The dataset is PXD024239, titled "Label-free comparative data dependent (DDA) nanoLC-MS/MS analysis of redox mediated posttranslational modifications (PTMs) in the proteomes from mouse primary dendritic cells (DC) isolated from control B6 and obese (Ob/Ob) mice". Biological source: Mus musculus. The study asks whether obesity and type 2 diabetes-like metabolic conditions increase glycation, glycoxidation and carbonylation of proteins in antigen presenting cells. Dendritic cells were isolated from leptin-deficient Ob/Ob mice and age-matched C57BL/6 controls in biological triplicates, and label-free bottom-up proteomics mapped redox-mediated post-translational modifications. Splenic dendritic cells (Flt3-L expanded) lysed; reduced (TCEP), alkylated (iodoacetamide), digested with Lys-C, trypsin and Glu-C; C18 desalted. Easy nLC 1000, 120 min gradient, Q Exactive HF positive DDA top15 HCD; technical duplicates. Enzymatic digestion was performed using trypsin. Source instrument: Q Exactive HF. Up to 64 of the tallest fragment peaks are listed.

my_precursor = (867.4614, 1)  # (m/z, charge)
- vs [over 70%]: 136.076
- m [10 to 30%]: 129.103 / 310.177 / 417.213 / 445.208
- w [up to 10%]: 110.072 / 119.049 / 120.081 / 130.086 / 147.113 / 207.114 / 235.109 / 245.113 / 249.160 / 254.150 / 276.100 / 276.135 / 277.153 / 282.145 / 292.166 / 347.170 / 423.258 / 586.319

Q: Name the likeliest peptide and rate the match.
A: (pyro)-QVAYIYK
Est. probability: 99%

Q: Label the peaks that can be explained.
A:
- y1 +K, 147.113
- y2 +Y, 310.177
- y3 +I, 423.258
- y4 +Y, 586.319
- b3 +(pyro)-QVA, 282.145
- b4 +Y, 445.208
- y1-H2O, 129.103
- y2-H2O, 292.166
- a3, 254.150
- a4, 417.213
- internal AY-CO, 207.114
- internal AY, 235.109
- internal YI-CO, 249.160
- internal YI, 277.153
- imm(Y), 136.076

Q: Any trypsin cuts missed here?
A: No.